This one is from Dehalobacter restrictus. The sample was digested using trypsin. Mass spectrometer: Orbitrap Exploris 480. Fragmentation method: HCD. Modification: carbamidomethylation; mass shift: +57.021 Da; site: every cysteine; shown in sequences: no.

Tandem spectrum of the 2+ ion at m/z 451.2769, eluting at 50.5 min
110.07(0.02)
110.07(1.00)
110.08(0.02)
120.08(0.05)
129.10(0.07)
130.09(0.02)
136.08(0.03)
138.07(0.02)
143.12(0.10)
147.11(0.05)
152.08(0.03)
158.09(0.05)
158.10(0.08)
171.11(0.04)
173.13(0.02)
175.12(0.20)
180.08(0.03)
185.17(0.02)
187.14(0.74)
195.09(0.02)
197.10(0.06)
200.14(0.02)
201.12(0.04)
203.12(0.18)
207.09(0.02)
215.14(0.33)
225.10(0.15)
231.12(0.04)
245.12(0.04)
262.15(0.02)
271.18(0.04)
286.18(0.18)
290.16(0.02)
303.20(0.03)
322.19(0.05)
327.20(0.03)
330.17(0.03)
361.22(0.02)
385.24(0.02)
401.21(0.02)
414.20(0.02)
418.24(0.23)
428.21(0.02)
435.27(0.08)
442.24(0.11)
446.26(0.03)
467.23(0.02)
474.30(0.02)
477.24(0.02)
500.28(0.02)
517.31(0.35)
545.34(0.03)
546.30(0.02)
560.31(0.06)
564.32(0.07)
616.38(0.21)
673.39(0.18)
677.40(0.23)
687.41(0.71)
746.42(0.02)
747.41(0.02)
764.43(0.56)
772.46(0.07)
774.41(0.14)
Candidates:
- TLAVVGVSR | 0.99
Chemical formula: C39H72N12O12 | Calculated monoisotopic mass: 900.5393 Da | Precursor error: -0.0 ppm | Matched intensity: 46% | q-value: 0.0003 | Protein: CoA-binding protein (GQ588_12355, A0A857DNH2) | Neutral mass: 900.539 Da | Order not shown by the fragments: T1-L2
Explained peaks:
110.07(0.02) <?>
110.07(1.00) <?>
110.08(0.02) <?>
120.08(0.05) <?>
129.10(0.07) <?>
130.09(0.02) <?>
136.08(0.03) <?>
138.07(0.02) <?>
143.12(0.10) <int. AV-CO>
147.11(0.05) <?>
152.08(0.03) <?>
158.09(0.05) <y1-NH3>
158.10(0.08) <?>
171.11(0.04) <int. AV>
173.13(0.02) <?>
175.12(0.20) <y1>
180.08(0.03) <?>
185.17(0.02) <?>
187.14(0.74) <a2>
195.09(0.02) <?>
197.10(0.06) <?>
200.14(0.02) <?>
201.12(0.04) <?>
203.12(0.18) <?>
207.09(0.02) <?>
215.14(0.33) <b2>
225.10(0.15) <?>
231.12(0.04) <?>
245.12(0.04) <y2-NH3>
262.15(0.02) <y2>
271.18(0.04) <?>
286.18(0.18) <b3>
290.16(0.02) <?>
303.20(0.03) <?>
322.19(0.05) <?>
327.20(0.03) <int. AVVG>
330.17(0.03) <?>
361.22(0.02) <y3>
385.24(0.02) <b4>
401.21(0.02) <y4-NH3>
414.20(0.02) <?>
418.24(0.23) <y4>
428.21(0.02) <?>
435.27(0.08) <?>
442.24(0.11) <?>
446.26(0.03) <?>
467.23(0.02) <?>
474.30(0.02) <?>
477.24(0.02) <?>
500.28(0.02) <y5-NH3>
517.31(0.35) <y5>
545.34(0.03) <?>
546.30(0.02) <?>
560.31(0.06) <?>
564.32(0.07) <?>
616.38(0.21) <y6>
673.39(0.18) <?>
677.40(0.23) <?>
687.41(0.71) <y7>
746.42(0.02) <?>
747.41(0.02) <?>
764.43(0.56) <?>
772.46(0.07) <?>
774.41(0.14) <?>
Likely also present: HSLEFLR, charge 2, m/z 451.25; its peaks: 225.10 = b2; 435.27 = y3; 467.23 = b4; 564.32 = y4; 677.40 = y5; 764.43 = y6